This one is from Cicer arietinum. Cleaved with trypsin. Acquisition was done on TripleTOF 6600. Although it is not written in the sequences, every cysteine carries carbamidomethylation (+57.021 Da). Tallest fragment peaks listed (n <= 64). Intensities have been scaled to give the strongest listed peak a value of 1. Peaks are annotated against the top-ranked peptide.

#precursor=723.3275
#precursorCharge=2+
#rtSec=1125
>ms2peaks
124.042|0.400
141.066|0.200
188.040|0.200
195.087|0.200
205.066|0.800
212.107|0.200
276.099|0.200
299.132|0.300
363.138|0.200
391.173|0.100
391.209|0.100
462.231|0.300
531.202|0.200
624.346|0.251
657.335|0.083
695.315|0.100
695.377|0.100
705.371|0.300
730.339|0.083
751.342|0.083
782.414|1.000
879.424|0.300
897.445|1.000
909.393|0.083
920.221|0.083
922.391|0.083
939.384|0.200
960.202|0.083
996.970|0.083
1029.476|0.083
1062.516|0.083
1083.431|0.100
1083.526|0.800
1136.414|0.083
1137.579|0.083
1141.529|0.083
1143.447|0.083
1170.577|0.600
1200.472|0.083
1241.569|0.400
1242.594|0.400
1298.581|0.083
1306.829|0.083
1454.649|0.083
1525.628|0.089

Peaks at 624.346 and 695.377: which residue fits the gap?
Observed 71.031, residue mass 71.037, matched to alanine (A).

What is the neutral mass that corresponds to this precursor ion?
1444.640 Da, from (m/z − 1.00728) × 2.

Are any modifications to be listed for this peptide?
The answer is yes: oxidation on M2.

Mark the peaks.
624.346 = y6 | 695.377 = y7 +A | 782.414 = y8 +S | 897.445 = y9 +D | 1083.526 = y10 +W | 1170.577 = y11 +S | 1241.569 = y12 +A | 205.066 = b2 +GM[+15.9949] | 276.099 = b3 +A | 363.138 = b4 +S | 1143.447 = b11 | 1200.472 = b12 +G | 879.424 = y9-H2O | 141.066 = b2-CH4SO | 299.132 = b4-CH4SO | 531.202 = b5-H2O | 195.087 = HG internal | 391.209 = PHGV internal

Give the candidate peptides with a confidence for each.
GM[+15.9949]ASWDSASPHGVK
Reliability: 99%
Alternatives: none close

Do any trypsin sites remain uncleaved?
Zero.

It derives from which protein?
Lipoxygenase (LOC101491283, A0A1S2XBN2), residues 612 to 625.

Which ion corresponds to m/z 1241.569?
mz=1241.569; ion=y12; description=the last 12 residues (ASWDSASPHGVK), charge 1+